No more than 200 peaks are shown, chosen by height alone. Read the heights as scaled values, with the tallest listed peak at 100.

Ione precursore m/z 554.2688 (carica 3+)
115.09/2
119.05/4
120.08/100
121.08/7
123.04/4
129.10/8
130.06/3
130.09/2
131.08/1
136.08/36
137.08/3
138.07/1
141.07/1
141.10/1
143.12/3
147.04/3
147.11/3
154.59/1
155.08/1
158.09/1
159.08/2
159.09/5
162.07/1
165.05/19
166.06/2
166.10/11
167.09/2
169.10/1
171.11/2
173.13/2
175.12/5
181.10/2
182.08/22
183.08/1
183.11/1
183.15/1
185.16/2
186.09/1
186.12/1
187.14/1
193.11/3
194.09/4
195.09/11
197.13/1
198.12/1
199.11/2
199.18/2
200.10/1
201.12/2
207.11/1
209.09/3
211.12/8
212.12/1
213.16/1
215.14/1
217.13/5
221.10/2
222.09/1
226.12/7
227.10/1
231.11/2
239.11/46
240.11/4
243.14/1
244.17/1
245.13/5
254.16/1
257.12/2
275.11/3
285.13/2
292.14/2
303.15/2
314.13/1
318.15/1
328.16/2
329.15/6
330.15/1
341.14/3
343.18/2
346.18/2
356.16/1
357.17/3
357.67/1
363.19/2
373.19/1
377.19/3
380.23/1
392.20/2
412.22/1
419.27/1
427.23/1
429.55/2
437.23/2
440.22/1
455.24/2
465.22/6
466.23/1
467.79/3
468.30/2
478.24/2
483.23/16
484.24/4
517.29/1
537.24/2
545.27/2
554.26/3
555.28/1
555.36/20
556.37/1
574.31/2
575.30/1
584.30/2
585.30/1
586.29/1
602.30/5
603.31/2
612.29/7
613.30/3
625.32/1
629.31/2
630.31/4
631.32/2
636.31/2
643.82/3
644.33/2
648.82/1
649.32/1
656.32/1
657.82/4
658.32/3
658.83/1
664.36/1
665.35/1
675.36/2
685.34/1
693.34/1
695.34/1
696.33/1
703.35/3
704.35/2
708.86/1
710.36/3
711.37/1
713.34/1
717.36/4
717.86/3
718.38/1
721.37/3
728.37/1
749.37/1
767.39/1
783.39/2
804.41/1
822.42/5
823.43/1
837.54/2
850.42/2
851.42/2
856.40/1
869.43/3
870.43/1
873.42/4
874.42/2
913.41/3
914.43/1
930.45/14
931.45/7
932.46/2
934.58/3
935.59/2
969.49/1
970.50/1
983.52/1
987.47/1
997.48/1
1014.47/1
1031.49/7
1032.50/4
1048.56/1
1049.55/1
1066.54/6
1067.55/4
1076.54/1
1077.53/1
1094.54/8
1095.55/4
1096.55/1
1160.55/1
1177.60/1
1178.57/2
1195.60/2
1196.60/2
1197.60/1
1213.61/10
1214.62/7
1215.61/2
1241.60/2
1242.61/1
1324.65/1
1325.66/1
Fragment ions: y(1) +Y at 182.08; y(2) +F at 329.15; y(5) +RPQ at 710.36; y(6) +Y at 873.42; y(7) +G at 930.45; y(8) +T at 1031.49; b(2) +HT at 239.11; b(4) +PF at 483.23; b(5) +F at 630.31; y(5)-NH3 at 693.34; y(6)-NH3 at 856.40; y(7)-NH3 at 913.41; y(8)-NH3 at 1014.47; y(9)-H2O at 1160.55; b(2)-H2O at 221.10; b(3)-H2O at 318.15; b(4)-H2O at 465.22; b(5)-H2O at 612.29; b(6)-H2O at 713.34; b(6)-H2O++ at 357.17; b(9)-H2O++ at 545.27; b(11)-H2O++ at 657.82; a(2) at 211.12; a(4) at 455.24; a(5) at 602.30; int TG-CO at 131.08; int TG-H2O at 141.07; int TG at 159.08; int TP-CO at 171.11; int TP-H2O at 181.10; int PQ-CO at 198.12; int TP at 199.11; int PF-CO at 217.13; int PQ at 226.12; int PF at 245.13; int RP at 254.16; int TPF-H2O at 328.16; int TPF at 346.18; int PQF at 373.19; int GYR at 377.19; int PFF at 392.20; int TGYR at 478.24; imm(F) at 120.08; imm(Y) at 136.08; imm(F) iso1 at 121.08; imm(Y) iso1 at 137.08; y(1) iso1 at 183.08; a(2) iso1 at 212.12; b(2) iso1 at 240.11; y(2) iso1 at 330.15; b(6)-H2O++ iso1 at 357.67; b(4)-H2O iso1 at 466.23; b(4) iso1 at 484.24; a(5) iso1 at 603.31; b(5)-H2O iso1 at 613.30; b(11)-H2O++ iso1 at 658.32; b(11)-H2O++ iso2 at 658.83; y(5) iso1 at 711.37; y(6) iso1 at 874.42; y(7) iso1 at 931.45; y(8) iso1 at 1032.50
Sequence: HTPFFTGYRPQFY
Estimated confidence: 99%
Not ruled out: none
Elemental formula: C82H105N19O19 | Calculated monoisotopic mass: 1659.7834 Da | Intensity explained: 55% | Backbone bonds with an ion: 8 of 12 | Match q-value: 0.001 | Organism: Phaeodactylum tricornutum | Measured neutral mass: 1659.785 Da

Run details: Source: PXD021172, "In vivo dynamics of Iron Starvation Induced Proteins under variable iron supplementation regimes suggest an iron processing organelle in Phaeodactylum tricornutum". Organism: Phaeodactylum tricornutum. The sample: material: cells. The digesting enzyme was trypsin. The instrument in this experiment was Q Exactive Plus.